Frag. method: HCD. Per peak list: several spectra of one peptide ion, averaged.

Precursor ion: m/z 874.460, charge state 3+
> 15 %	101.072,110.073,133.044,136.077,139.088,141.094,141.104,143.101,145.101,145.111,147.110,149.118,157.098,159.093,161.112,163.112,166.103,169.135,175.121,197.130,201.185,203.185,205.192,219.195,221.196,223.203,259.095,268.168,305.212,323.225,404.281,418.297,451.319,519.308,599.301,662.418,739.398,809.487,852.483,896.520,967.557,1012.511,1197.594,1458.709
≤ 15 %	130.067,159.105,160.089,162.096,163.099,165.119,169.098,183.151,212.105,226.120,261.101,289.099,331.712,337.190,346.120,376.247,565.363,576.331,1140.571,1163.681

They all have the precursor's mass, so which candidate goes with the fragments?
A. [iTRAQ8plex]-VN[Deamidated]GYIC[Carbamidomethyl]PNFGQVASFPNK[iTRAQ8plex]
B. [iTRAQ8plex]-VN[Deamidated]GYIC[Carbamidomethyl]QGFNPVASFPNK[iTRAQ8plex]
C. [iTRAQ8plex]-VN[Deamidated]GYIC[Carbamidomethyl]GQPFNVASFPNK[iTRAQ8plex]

[iTRAQ8plex]-VN[Deamidated]GYIC[Carbamidomethyl]QGFNPVASFPNK[iTRAQ8plex], candidate B. b and y ions matched to peaks: 13 for A, 17 for B and 14 for C.

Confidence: near certain, 99%
Labelled peaks: 451.319: y1, 565.363: y2, 662.418: y3, 331.712: y3++, 809.487: y4, 896.520: y5, 967.557: y6, 1163.681: y8, 404.281: b1, 519.308: b2, 576.331: b3, 739.398: b4, 852.483: b5, 1012.511: b6, 1140.571: b7, 1197.594: b8, 1458.709: b10, 268.168: internal PVA, 346.120: internal C[Carbamidomethyl]QG, 101.072: imm. Q, 133.044: imm. C(cam), 136.077: imm. Y, 305.212: whole tag